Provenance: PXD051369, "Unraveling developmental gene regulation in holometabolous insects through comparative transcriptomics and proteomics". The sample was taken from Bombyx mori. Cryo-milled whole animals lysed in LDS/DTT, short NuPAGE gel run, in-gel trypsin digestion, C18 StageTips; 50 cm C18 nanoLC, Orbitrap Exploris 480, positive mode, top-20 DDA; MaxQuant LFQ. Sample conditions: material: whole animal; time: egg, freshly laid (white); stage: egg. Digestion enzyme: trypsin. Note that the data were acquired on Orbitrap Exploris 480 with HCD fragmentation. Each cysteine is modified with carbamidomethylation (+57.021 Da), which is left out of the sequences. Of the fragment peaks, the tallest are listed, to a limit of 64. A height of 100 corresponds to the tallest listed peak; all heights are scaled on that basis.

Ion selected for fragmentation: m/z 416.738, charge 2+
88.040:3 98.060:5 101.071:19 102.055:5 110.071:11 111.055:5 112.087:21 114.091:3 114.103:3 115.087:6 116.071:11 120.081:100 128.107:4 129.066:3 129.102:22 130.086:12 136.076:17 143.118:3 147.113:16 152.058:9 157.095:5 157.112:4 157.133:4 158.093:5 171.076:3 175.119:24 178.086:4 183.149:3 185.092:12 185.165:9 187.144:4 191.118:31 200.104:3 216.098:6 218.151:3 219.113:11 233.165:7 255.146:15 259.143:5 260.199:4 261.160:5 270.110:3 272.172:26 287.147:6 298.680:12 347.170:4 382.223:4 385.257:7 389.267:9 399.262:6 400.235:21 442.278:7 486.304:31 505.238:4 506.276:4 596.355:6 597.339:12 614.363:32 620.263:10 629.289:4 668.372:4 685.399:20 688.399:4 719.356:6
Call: FAQTIPR, probability 0.99
Molecular formula: C38H61N11O10
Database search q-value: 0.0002
Neutral mass: 831.461 Da
Fragment ions:
175.119  y1
272.172  y2
385.257  y3
486.304  y4
614.363  y5
685.399  y6
219.113  b2
347.170  b3
158.093  y1-NH3
255.146  y2-NH3
596.355  y5-H2O
597.339  y5-NH3
298.680  y5-H2O^2
668.372  y6-NH3
191.118  a2
200.104  int(AQ)
101.071  immonium Q
112.087  immonium R-NH3
120.081  immonium F